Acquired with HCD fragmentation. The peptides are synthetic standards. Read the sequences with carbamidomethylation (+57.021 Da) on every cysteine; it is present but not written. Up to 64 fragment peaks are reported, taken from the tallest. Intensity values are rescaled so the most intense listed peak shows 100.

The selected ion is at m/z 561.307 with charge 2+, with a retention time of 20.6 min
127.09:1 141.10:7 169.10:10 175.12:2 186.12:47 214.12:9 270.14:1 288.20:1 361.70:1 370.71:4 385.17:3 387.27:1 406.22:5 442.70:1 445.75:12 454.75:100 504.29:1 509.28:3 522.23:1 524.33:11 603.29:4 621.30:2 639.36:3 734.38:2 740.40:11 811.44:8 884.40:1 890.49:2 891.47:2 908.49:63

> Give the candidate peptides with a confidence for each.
{"NVPATDHVIR": "99%"}

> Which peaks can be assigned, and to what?
141.10 PA-CO internal; 169.10 PA internal; 175.12 y1; 186.12 a2; 214.12 b2; 270.14 PAT internal; 288.20 y2; 361.70 y6-H2O 2+; 370.71 y6 2+; 385.17 PATD internal; 387.27 y3; 406.22 y7 2+; 445.75 y8-H2O 2+; 454.75 y8 2+; 504.29 y9 2+; 522.23 PATDH internal; 524.33 y4; 621.30 PATDHV internal; 639.36 y5; 740.40 y6; 811.44 y7; 890.49 y8-H2O; 891.47 y8-NH3; 908.49 y8

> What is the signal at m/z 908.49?
At m/z 908.49: y8, corresponding to the last 8 residues (PATDHVIR), charge 1+.

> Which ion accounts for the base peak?
The signal at m/z 454.75 corresponds to y8 2+, namely the last 8 residues (PATDHVIR), charge 2+.

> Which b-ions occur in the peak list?
b2.

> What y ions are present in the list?
y1, y2, y3, y4, y5, y6, y7, y8 and y9.